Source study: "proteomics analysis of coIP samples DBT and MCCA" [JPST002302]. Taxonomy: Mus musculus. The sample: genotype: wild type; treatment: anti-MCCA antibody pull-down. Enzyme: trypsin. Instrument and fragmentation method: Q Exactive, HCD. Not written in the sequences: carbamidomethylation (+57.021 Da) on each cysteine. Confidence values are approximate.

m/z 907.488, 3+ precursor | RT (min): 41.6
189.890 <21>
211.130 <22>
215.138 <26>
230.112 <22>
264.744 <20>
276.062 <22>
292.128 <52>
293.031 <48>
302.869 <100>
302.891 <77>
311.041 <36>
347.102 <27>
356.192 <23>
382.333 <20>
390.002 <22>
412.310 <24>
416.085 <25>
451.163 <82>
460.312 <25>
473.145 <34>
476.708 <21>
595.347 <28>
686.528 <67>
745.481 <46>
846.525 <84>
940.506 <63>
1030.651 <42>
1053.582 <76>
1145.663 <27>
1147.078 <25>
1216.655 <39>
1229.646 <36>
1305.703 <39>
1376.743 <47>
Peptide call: VKLDQAGEVLYQACN(+0.98)AITTAILTVK [fairly high]
Calculated mass: 2719.4466 Da
Matched intensity: 38%
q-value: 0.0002
Protein's organism: Mus musculus
Precursor neutral mass: 2719.442 Da
Assignments:
189.890 <21> "none"
211.130 <22> "none"
215.138 <26> "none"
230.112 <22> "none"
264.744 <20> "none"
276.062 <22> "none"
292.128 <52> "none"
293.031 <48> "none"
302.869 <100> "none"
302.891 <77> "none"
311.041 <36> "none"
347.102 <27> "internal-ACN(+0.98)"
356.192 <23> "none"
382.333 <20> "none"
390.002 <22> "none"
412.310 <24> "none"
416.085 <25> "none"
451.163 <82> "none"
460.312 <25> "y4"
473.145 <34> "none"
476.708 <21> "none"
595.347 <28> "none"
686.528 <67> "none"
745.481 <46> "y7"
846.525 <84> "y8"
940.506 <63> "b9"
1030.651 <42> "y10"
1053.582 <76> "b10"
1145.663 <27> "y11"
1147.078 <25> "none"
1216.655 <39> "b11"
1229.646 <36> "none"
1305.703 <39> "y12"
1376.743 <47> "y13"